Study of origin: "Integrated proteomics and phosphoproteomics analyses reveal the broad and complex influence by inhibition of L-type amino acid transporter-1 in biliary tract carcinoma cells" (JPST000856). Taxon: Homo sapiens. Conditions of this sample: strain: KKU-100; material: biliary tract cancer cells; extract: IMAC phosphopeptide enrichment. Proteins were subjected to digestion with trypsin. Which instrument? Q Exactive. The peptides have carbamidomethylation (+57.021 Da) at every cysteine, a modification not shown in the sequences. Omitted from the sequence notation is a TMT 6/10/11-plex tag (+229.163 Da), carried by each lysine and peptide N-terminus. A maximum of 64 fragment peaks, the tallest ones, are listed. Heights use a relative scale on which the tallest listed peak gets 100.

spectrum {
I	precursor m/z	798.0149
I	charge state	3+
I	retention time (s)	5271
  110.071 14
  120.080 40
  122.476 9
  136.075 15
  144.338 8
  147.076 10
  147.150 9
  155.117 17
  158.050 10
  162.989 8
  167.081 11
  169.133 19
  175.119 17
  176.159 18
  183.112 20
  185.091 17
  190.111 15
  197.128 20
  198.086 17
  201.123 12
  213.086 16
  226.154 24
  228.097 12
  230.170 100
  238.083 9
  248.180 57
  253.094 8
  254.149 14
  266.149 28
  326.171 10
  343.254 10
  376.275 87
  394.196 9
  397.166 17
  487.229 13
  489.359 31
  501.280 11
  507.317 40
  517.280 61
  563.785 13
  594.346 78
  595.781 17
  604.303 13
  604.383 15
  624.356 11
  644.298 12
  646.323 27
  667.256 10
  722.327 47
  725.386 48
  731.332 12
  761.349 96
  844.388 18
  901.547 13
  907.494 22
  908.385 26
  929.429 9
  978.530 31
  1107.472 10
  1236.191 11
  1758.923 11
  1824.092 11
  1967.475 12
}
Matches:
  ATDEDM(ox)QS(ph)LAS(ph)LMSMK (prob. 99%)
Mods: oxidation on M6, phosphorylation on S8 and phosphorylation on S11; Elemental formula: C86[13C]8H162N20[15N]2O39P2S3; Monoisotopic mass: 2391.0216 Da; Precursor mass error: +0.5 ppm; Bonds covered: 8 of 15; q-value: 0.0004; Measured neutral mass: 2391.023 Da; Order not fixed by the main ion series: A1-D3, Q7-L12
Assigned peaks: 230.170: cleaved tag; 761.349: b5; 376.275: y1; 594.346: y3; 517.280: b3; 725.386: y4; 507.317: y2; 978.530: y7-H3PO4; 646.323: b4; 908.385: b6; 907.494: y6-H3PO4; 844.388: b6-CH4SO